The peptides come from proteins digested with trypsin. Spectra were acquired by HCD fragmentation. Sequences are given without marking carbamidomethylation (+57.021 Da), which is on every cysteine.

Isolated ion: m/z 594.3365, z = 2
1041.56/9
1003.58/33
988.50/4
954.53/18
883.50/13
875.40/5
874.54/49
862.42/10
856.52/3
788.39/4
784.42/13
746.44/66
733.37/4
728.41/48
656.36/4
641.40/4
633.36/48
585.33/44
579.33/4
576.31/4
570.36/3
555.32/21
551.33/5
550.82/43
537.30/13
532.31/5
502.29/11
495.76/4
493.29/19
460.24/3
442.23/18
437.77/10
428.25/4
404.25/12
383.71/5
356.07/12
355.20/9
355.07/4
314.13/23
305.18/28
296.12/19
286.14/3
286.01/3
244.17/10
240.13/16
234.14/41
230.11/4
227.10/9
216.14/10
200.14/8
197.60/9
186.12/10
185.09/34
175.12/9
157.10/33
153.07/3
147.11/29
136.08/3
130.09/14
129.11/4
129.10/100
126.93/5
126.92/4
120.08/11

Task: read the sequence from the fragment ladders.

The precursor, m/z 594.3365 with charge state 2+, has neutral mass 1186.658 Da.

Start at 19.018 (water plus a proton) and follow the y series from the C-terminus:
y1 147.11: +128.09 = K
y2 234.14: +87.03 = S
y3 305.18: +71.04 = A
y4 404.25: +99.07 = V
y5 532.31: +128.06 = Q
y6 633.36: +101.05 = T
y7 746.44: +113.08 = L/I
y8 874.54: +128.10 = K
y9 1003.58: +129.04 = E
Gap between the last y ion and the whole peptide (MH+): 184.09 = tentatively P + S, order unknown

b series from the N-terminal end, starting value H+ (1.007):
b2 185.09: +184.08 = tentatively P + S, order unknown
b3 314.13: +129.04 = E
b4 442.23: +128.10 = K
b5 555.32: +113.09 = L/I
b6 656.36: +101.04 = T
b7 784.42: +128.06 = Q
b9 954.53: +170.11 = tentatively A + V, or G + L/I, order unknown
b10 1041.56: +87.03 = S
Spacing between the final b ion and MH+ minus water: 128.10 = K

From these steps alone: {184.08}EKLTQVASK. L stands for leucine or isoleucine, which have the same mass.

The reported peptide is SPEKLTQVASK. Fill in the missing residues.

The gap of 184.08 is SP, calculated 184.085.
The whole peptide comes to 1186.656 Da, against 1186.658 measured.

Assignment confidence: almost certain, 99%
What each peak is:
mz,ion
147.11,y1
234.14,y2
305.18,y3
404.25,y4
532.31,y5
633.36,y6
746.44,y7
874.54,y8
437.77,y8^2
1003.58,y9
502.29,y9^2
550.82,y10^2
185.09,b2
314.13,b3
442.23,b4
555.32,b5
656.36,b6
784.42,b7
954.53,b9
1041.56,b10
129.10,y1-H2O
130.09,y1-NH3
216.14,y2-H2O
493.29,y9-H2O^2
296.12,b3-H2O
537.30,b5-H2O
383.71,b7-H2O^2
157.10,a2
286.14,a3
585.33,prec-H2O^2
227.10,PE internal
230.11,TQ internal
355.20,PEK internal